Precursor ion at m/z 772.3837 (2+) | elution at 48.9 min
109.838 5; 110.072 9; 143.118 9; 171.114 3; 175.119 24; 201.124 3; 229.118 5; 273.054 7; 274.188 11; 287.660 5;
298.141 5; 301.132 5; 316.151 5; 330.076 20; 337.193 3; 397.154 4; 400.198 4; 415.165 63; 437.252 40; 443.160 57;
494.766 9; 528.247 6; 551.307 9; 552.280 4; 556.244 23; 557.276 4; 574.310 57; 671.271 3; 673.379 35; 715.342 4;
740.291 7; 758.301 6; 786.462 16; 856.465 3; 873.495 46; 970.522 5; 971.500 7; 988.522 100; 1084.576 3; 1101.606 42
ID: C(+39.99)EGLIDSLVHYVR
Match confidence: likely
Competing matches: none close
Precursor neutral mass: 1542.753 Da
Interpreted peaks:
109.838 5 (unassigned); 110.072 9 (imm(H)); 143.118 9 (internal GL-28); 171.114 3 (internal GL); 175.119 24 (y1); 201.124 3 (internal SL); 229.118 5 (internal ID); 273.054 7 (b2); 274.188 11 (y2); 287.660 5 (unassigned);
298.141 5 (internal IDS-18); 301.132 5 (internal HY); 316.151 5 (internal IDS); 330.076 20 (b3); 337.193 3 (unassigned); 397.154 4 (unassigned); 400.198 4 (internal VHY); 415.165 63 (a4); 437.252 40 (y3); 443.160 57 (b4);
494.766 9 (y8^2); 528.247 6 (a5); 551.307 9 (y9^2); 552.280 4 (unassigned); 556.244 23 (b5); 557.276 4 (unassigned); 574.310 57 (y4); 671.271 3 (b6); 673.379 35 (y5); 715.342 4 (unassigned);
740.291 7 (b7-18); 758.301 6 (b7); 786.462 16 (y6); 856.465 3 (y7-17); 873.495 46 (y7); 970.522 5 (unassigned); 971.500 7 (y8-17); 988.522 100 (y8); 1084.576 3 (y9-17); 1101.606 42 (y9)

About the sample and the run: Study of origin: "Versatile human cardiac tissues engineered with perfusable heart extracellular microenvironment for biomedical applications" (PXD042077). Sampled organism(s): Sus scrofa domesticus. The sample: material: decellularized heart extracellular matrix hydrogel. Protease: trypsin. Peptides were fragmented with HCD and the spectra were recorded on Q Exactive HF.